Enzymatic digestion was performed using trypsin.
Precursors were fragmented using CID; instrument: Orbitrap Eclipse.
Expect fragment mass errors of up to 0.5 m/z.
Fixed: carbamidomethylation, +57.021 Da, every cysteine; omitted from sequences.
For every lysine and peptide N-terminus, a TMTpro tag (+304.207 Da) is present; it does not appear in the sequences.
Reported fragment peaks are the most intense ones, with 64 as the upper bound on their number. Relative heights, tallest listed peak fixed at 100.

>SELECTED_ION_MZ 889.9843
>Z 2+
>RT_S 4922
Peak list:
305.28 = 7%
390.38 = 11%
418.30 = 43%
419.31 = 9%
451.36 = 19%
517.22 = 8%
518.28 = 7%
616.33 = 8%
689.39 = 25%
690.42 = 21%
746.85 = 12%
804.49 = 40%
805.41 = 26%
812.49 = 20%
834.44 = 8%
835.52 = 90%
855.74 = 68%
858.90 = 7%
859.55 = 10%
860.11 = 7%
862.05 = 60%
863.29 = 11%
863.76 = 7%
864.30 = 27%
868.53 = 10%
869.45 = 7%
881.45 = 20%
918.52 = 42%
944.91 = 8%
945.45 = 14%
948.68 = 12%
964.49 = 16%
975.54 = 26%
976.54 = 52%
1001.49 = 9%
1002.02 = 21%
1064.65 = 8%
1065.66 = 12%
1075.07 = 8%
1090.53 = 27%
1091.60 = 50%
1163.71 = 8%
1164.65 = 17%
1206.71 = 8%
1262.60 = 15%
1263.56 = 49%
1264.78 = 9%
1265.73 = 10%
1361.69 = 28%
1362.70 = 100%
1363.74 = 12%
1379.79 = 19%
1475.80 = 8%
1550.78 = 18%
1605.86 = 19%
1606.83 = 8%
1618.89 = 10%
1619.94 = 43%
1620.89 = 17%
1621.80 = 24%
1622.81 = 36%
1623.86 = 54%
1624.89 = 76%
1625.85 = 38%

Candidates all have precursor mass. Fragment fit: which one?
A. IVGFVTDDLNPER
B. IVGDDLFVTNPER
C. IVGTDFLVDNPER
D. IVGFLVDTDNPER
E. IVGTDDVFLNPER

IVGDDLFVTNPER, choice B. Matches (b and y ions) = 6 for A, 14 for B, 6 for C, 8 for D and 6 for E.

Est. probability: 99%
Ions assigned:
390.38: a1
418.30: b1
419.31: b1+i
517.22: b2
616.33: y5
689.39: b4
804.49: b5
805.41: b5+i
975.54: y8
1064.65: b7
1090.53: y9
1163.71: b8
1262.60: y11
1361.69: y12
1475.80: b11